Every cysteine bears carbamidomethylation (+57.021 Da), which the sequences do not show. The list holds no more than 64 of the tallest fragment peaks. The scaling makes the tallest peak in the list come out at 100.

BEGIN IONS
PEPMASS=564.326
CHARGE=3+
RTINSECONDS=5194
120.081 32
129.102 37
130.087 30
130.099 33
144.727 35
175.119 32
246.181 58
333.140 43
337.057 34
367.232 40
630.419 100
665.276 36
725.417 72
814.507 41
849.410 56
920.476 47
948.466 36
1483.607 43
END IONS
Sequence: GAITGQDLAVLALSIVK and a sodium ion in place of a proton (+21.982 Da), position not fixed by the fragments
Conf.: 0.40
Could also be: none of these (0.60)
Precursor neutral mass: 1689.956 Da
Peaks accounted for:
630.419 → y6+
725.417 → y14++
246.181 → y2+
849.410 → b9+
920.476 → a10+
129.102 → y1-H2O+
948.466 → b10+
665.276 → b7+
130.087 → y1-NH3+

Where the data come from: Species of origin: Aspergillus brasiliensis CBS 101740. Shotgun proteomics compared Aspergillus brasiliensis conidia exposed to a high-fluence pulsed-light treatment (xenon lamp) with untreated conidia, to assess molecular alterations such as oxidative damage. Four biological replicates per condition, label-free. Recorded for this sample: strain: CBS 101740; material: conidia; treatment: pulsed light; dose: 1.24 J/cm2. The digesting enzyme was trypsin. The instrument used was Q Exactive HF.